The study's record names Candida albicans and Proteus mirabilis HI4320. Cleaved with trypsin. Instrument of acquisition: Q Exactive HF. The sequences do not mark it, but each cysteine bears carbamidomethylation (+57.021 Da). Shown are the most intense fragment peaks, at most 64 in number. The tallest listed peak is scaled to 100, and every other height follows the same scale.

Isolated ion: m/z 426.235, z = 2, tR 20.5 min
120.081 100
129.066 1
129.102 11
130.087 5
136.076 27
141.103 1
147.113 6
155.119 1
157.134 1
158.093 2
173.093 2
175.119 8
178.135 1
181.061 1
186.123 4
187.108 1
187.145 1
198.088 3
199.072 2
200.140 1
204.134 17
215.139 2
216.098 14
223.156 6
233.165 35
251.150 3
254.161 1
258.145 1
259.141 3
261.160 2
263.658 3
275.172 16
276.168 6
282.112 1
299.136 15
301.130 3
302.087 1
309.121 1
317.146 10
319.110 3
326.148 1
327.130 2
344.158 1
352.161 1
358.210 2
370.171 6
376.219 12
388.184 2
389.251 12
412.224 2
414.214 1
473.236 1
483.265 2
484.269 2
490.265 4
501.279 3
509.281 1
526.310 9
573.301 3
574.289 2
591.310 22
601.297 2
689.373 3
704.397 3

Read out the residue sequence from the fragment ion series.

With m/z 426.235 and charge 2+, the precursor has a neutral mass of 850.455 Da.

The y series is read from the C-terminus and starts from water plus a proton (19.018):
y1 147.113: +128.095 = K
y2 204.134: +57.021 = G
y3 275.172: +71.038 = A
y4 376.219: +101.047 = T
y5 490.265: +114.046 = N
y6 591.310: +101.045 = T
y7 704.397: +113.087 = L/I
Final y -> MH+: 147.07 = F

Record: peptide FITNTAGK, matched; mass 850.455 Da, calculated. The ladders do not distinguish L from I.

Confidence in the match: 99%
Peaks accounted for: 120.081 = immonium F, 129.066 = internal AG, 129.102 = y(1)-H2O, 130.087 = y(1)-NH3, 147.113 = y(1), 173.093 = internal TA, 186.123 = y(2)-H2O, 187.108 = y(2)-NH3, 187.145 = internal IT-CO, 198.088 = internal TN-H2O, 204.134 = y(2), 215.139 = internal IT, 216.098 = internal TN, 233.165 = a(2), 258.145 = y(3)-NH3, 261.160 = b(2), 275.172 = y(3), 299.136 = internal TNT-H2O, 317.146 = internal TNT, 344.158 = internal NTAG, 358.210 = y(4)-H2O, 376.219 = y(4), 388.184 = internal TNTA, 473.236 = y(5)-NH3, 490.265 = y(5), 573.301 = y(6)-H2O, 574.289 = y(6)-NH3, 591.310 = y(6), 704.397 = y(7)